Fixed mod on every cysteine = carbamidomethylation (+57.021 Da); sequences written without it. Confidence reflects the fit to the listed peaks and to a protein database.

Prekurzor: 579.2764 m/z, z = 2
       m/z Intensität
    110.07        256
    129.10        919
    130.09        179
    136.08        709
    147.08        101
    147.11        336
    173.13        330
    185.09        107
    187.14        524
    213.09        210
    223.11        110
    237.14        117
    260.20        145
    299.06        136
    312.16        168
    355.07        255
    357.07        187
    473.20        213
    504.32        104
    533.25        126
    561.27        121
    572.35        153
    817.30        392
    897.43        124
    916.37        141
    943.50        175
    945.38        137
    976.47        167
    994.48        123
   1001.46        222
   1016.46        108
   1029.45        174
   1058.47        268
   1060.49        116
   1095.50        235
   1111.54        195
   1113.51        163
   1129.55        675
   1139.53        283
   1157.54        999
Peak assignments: 817.30: y7, 110.07: imm(H), 1029.45: y9, 916.37: y8
Possible identities: {"QIVSNCSHGR": "90%"}
Calculated mass: 1156.5407 Da; Error: -2.2 ppm; Share of listed intensity explained: 9%; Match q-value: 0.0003; From protein: CD226 antigen (CD226, Q15762); Species: Homo sapiens; Residues whose order the peaks leave open: S4-R10

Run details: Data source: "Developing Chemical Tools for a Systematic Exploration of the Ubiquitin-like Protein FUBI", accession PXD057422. The specimen is from Homo sapiens. The sample: strain: HEK293T; material: cell lysate pulldown; extract: neutravidin affinity pulldown. Enzyme used for proteolysis: trypsin. Mass spectrometer used: Orbitrap Exploris 480. Low-resolution MS/MS; allow 0.5 m/z on fragment masses.